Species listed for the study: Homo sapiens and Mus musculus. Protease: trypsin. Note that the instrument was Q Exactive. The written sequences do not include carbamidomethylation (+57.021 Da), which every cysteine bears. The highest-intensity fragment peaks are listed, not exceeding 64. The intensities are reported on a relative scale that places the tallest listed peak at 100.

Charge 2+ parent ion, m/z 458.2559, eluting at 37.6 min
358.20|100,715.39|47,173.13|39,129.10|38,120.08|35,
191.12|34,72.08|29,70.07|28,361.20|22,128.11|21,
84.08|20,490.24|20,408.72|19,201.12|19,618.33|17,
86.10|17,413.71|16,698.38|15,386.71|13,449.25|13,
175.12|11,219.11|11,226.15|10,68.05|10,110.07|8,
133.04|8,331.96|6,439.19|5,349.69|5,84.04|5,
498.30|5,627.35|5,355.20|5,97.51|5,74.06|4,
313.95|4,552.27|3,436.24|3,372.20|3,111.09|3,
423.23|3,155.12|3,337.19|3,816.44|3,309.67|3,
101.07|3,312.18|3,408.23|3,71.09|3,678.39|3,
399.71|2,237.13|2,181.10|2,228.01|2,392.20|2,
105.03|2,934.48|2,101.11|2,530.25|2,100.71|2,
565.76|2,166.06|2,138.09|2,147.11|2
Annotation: 175.12 is y_1, 361.20 is y_2, 490.24 is y_3, 618.33 is y_4, 309.67 is y_4++, 715.39 is y_5, 358.20 is y_5++, 816.44 is y_6, 408.72 is y_6++, 201.12 is b_2, 349.69 is y_5-NH3++, 399.71 is y_6-H2O++, 173.13 is a_2, 449.25 is prec-H2O++, 226.15 is internal-PK, 337.19 is internal-PKE-H2O, 355.20 is internal-PKE, 70.07 is immonium P, 72.08 is immonium V, 74.06 is immonium T, 84.04 is immonium E-H2O, 84.08 is immonium K-NH3, 101.11 is immonium K
Assignment: VTPKEWR
How sure: high, 99%
Runners-up: none
Matched intensity: 58%; Bond coverage: 6 of 6; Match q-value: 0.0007